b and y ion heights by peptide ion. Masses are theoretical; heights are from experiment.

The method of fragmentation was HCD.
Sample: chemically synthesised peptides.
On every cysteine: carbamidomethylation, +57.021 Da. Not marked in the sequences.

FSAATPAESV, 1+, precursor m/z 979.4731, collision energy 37
118.086[50] "y1"
205.118[81] "y2"
235.108[44] "b2"
306.145[51] "b3"
334.161[23] "y3"
377.182[21] "b4"
405.198[12] "y4"
478.230[9] "b5"
502.251[100] "y5"
575.282[4] "b6"
603.298[8] "y6"
646.320[2] "b7"

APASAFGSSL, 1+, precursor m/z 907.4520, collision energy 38
132.102[4] "y1"
169.097[100] "b2"
219.134[18] "y2"
240.134[39] "b3"
327.166[98] "b4"
398.203[25] "b5"
510.256[6] "y5"
545.272[5] "b6"
602.293[2] "b7"
689.325[1] "b8"
836.415[2] "y9"

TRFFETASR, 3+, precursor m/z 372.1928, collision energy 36
167.098[1] "y3^2+"
175.119[57] "y1"
203.116[2] "b3^2+"
217.622[1] "y4^2+"
258.156[100] "b2"
262.151[55] "y2"
333.188[72] "y3"
405.224[50] "b3"
434.236[72] "y4"
552.293[32] "b4"
563.278[11] "y5"
681.336[14] "b5"
710.347[1] "y6"

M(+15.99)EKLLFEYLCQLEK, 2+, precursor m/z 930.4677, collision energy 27
147.113[14] "y1"
276.155[17] "y2"
277.085[29] "b2"
389.239[18] "y3"
405.180[32] "b3"
517.298[19] "y4"
518.264[46] "b4"
631.348[45] "b5"
677.329[23] "y5"
736.352[14] "b11^2+"
778.417[16] "b6"
790.413[20] "y6"
792.429[65] "y12^2+"
907.459[12] "b7"
953.476[36] "y7"
1082.519[43] "y8"
1229.587[100] "y9"
1342.671[87] "y10"
1343.637[50] "b10"
1455.755[53] "y11"
1471.696[12] "b11"
1583.850[10] "y12"
1584.780[12] "b12"

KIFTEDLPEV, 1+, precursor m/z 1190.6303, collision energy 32
242.186[5] "b2"
344.182[43] "y3"
389.255[11] "b3"
457.266[7] "y4"
490.302[6] "b4"
619.345[28] "b5"
701.335[4] "y6"
734.372[80] "b6"
847.456[100] "b7"
944.509[4] "b8"
1073.551[10] "b9"

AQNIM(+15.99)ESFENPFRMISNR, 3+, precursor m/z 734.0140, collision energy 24
175.119[3] "y1"
200.103[52] "b2"
314.146[27] "b3"
427.230[19] "b4"
510.774[8] "y8^2+"
567.795[9] "y9^2+"
574.265[3] "b5"
632.317[3] "y10^2+"
703.308[2] "b6"
705.851[9] "y11^2+"
749.367[26] "y12^2+"
813.888[30] "y13^2+"
887.406[82] "y14^2+"
943.948[31] "y15^2+"
1000.969[100] "y16^2+"

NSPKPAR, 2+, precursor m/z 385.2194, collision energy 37
175.119[59] "y1"
202.082[8] "b2"
236.156[3] "y4^2+"
246.156[4] "y2"
284.682[18] "y5^2+"
328.198[15] "y6^2+"
343.209[100] "y3"
471.304[20] "y4"
568.357[49] "y5"

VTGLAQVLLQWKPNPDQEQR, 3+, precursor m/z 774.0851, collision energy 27
175.119[4] "y1"
201.123[42] "b2"
258.145[21] "b3"
303.178[9] "y2"
371.229[19] "b4"
386.683[4] "y6^2+"
432.220[1] "y3"
442.266[15] "b5"
492.231[15] "y8^2+"
556.278[23] "y9^2+"
560.279[14] "y4"
570.325[17] "b6"
649.318[20] "y10^2+"
669.393[16] "b7"
669.401[16] "b12^2+"
713.347[26] "y11^2+"
769.889[46] "y12^2+"
772.358[16] "y6"
782.477[7] "b8"
826.431[84] "y13^2+"
875.965[57] "y14^2+"
886.401[4] "y7"
895.561[4] "b9"
939.995[68] "y15^2+"
975.513[100] "y16^2+"
983.454[72] "y8"
1023.620[2] "b10"
1032.055[11] "y17^2+"
1060.566[78] "y18^2+"
1111.090[18] "y19^2+"
1209.699[3] "b11"
1297.628[6] "y10"
1425.687[3] "y11"
1538.771[2] "y12"